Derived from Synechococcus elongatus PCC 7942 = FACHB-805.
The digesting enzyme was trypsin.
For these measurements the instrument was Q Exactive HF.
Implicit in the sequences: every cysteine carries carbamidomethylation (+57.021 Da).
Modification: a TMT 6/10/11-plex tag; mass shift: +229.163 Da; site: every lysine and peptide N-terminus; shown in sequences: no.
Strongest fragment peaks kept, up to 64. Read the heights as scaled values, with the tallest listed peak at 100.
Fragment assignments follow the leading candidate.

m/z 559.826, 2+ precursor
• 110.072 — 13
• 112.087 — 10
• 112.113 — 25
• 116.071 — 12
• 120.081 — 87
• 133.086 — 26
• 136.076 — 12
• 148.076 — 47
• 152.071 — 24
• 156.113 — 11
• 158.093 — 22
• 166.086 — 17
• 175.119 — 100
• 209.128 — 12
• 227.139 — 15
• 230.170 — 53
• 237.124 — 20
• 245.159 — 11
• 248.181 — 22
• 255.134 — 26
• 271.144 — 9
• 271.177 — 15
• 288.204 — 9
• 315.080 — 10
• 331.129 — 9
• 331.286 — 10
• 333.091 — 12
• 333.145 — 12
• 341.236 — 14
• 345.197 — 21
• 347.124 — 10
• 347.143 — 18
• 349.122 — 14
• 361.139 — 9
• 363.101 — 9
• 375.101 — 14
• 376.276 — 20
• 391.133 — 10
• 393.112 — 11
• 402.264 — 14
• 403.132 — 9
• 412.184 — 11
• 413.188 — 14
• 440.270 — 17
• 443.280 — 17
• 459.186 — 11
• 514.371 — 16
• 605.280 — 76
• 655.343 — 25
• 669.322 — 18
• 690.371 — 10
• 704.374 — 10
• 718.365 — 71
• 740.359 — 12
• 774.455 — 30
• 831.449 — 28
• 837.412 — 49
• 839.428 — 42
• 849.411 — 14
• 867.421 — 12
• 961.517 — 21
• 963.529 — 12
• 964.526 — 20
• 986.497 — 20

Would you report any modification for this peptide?
None to report.

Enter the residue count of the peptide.
Residue count: 7.

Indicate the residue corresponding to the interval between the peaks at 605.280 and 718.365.
The step is 113.085; leucine or isoleucine (L/I) has residue mass 113.084 and matches it.

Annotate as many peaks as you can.
175.119 is y1, 605.280 is b3, 718.365 is b4, 230.170 is cleaved tag, 774.455 is y6, 831.449 is b5, 158.093 is y1-NH3, 345.197 is b1, 514.371 is y4, 271.177 is y2-NH3, 690.371 is a4, 112.087 is R-NH3 immonium, 288.204 is y2

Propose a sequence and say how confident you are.
DMEIILR (very high, 99%)